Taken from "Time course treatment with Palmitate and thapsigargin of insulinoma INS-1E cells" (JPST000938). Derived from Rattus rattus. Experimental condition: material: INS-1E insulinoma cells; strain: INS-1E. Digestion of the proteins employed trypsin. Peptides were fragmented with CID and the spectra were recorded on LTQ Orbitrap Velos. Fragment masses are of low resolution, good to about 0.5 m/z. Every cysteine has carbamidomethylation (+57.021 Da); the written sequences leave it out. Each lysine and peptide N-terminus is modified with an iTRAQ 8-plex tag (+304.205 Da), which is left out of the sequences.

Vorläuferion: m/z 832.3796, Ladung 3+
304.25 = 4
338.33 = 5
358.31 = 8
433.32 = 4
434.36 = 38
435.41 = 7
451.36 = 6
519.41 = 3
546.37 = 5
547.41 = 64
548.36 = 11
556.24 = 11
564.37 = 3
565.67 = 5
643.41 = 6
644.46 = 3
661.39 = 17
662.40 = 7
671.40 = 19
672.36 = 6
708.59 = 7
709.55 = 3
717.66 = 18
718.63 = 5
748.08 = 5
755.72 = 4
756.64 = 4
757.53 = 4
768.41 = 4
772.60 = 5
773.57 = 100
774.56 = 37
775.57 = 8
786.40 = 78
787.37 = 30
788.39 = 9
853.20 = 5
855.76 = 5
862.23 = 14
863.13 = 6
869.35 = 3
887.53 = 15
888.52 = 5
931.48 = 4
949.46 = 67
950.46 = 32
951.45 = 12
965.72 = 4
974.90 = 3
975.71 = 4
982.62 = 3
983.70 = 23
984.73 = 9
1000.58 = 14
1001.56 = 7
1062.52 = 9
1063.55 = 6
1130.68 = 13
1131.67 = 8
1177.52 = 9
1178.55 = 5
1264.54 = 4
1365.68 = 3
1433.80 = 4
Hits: {"ELADVLM[Oxidation]DPPM[Oxidation]DDQPGMER": "85%", "something unlisted": "15%"}
PTMs: oxidation on M7 and oxidation on M11 | Molecular formula: C96[13C]7H167N26[15N]O38S3 | Share of listed intensity explained: 17% | Bonds covered: 4 of 18 | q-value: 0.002 | Residues the ladder does not order: A3-D13, Q14-M17, E18-R19
Labelled peaks: 547.41: b2, 434.36: b1, 717.66: y6, 548.36: b2+i, 718.63: y6+i, 304.25: y2, 974.90: y17(2+), 519.41: a2